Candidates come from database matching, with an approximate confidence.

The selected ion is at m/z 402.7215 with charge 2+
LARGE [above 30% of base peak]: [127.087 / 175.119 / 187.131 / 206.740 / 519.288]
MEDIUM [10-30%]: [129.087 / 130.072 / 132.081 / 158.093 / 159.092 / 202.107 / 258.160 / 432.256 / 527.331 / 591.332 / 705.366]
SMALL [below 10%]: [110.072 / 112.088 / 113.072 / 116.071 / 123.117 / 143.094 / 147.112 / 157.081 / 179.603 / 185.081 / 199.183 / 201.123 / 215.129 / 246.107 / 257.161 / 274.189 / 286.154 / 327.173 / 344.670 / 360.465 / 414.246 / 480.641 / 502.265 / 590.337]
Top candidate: VWSGTVR
Estimated confidence: 99%
Chemical formula: C36H57N11O10
Intensity explained: 41%
Backbone bonds with an ion: 5 of 6
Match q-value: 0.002
Neutral mass: 803.428 Da
Stretches of unproven order: G4-T5
Identified fragments: immonium R-17 (112.088), y1-17 (158.093), immonium W (159.092), y1 (175.119), internal-SGT (246.107), y2-17 (257.161), a2 (258.160), y2 (274.189), b2 (286.154), y6-17^2+ (344.670), y4-18 (414.246), y4 (432.256), y5-17 (502.265), y5 (519.288), y6 (705.366)

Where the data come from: Species: Pyrococcus furiosus. Digestion was done with trypsin. Acquisition was done on Q Exactive HF.